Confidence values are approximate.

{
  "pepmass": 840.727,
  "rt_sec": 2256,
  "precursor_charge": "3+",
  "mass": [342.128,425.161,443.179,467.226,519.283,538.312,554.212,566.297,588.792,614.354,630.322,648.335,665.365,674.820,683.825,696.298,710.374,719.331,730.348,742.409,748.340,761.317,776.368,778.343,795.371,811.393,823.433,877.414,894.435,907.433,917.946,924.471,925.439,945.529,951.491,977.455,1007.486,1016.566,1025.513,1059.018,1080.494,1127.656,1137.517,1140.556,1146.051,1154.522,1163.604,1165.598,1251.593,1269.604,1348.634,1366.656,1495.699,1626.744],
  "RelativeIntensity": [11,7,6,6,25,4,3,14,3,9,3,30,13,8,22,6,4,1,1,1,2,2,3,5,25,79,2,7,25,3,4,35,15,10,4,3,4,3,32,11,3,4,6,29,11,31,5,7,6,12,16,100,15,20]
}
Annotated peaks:
m/z 519.283: y5
m/z 648.335: y6
m/z 811.393: y7
m/z 924.471: y8
m/z 1025.513: y9
m/z 1140.556: y10
m/z 1269.604: y11
m/z 1366.656: y12
m/z 683.825: y12++
m/z 1495.699: y13
m/z 748.340: y13++
m/z 1626.744: y14
m/z 1146.051: y21++
m/z 696.298: b7
m/z 795.371: b8
m/z 894.435: b9
m/z 1154.522: b11
m/z 630.322: y6-H2O
m/z 1251.593: y11-H2O
m/z 1348.634: y12-H2O
m/z 674.820: y12-H2O++
m/z 778.343: b8-NH3
m/z 877.414: b9-NH3
m/z 342.128: int. PED
m/z 443.179: int. PEDT
m/z 467.226: int. PPTGN
m/z 566.297: int. PPTGNV
m/z 719.331: int. PEDTLY
Top hit: NDPPTGNVVMEPEDTLYEGSISR (very high)
Formula: C106H166N28O41S
Theoretical neutral mass: 2519.1486 Da
Share of listed intensity explained: 81%
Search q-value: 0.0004
Protein: Uncharacterized protein At2g34460, chloroplastic (At2g34460, Q8H124)
Taxon: Arabidopsis thaliana
Neutral mass: 2519.159 Da

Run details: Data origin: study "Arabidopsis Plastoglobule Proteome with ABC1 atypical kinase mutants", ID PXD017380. Sample organism: Arabidopsis thaliana. The study asks how loss of ABC1 atypical kinases changes the protein composition of chloroplast plastoglobules and thylakoids in Arabidopsis. Wild type and null mutants abc1k1, abc1k3 and abc1k6 were grown on soil, and plastoglobule and thylakoid proteins were separated on two gels (biological replicates). Each lane was cut into gel slices and analysed by label-free LC-MS/MS. Enzyme: trypsin. MS instrument: Q Exactive.